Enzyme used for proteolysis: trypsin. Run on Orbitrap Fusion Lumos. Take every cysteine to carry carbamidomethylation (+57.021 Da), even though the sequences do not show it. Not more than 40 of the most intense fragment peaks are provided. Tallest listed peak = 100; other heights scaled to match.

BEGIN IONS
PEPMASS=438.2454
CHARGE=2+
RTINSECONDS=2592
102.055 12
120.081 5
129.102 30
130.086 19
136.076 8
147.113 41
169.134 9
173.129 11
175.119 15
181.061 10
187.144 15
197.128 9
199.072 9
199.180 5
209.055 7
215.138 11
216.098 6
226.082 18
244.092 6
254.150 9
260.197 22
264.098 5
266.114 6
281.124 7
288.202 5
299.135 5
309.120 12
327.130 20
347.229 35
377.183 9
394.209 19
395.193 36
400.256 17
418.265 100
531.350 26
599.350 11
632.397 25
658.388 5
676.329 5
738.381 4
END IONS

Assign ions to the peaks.
147.113: y1 +K, 260.197: y2 +L, 347.229: y3 +S, 418.265: y4 +A, 531.350: y5 +I, 632.397: y6 +T, 244.092: b2 +EN, 129.102: y1-H2O, 130.086: y1-NH3, 400.256: y4-H2O, 226.082: b2-H2O, 327.130: b3-H2O, 102.055: a1, 216.098: a2, 187.144: internal TI-CO, 197.128: internal TI-H2O, 215.138: internal TI

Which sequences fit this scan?
ENTIASLK
Match confidence: near certain, 99%

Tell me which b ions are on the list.
b2.

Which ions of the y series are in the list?
y1, y2, y3, y4, y5 and y6.

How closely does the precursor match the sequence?
Theory gives m/z 438.2453; the error is then +0.3 ppm.

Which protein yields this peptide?
GP-PDE domain-containing protein (g.30802, A0A1B6ETP9, Cuerna arida), residues 403 to 410 (shared; other genes: 1).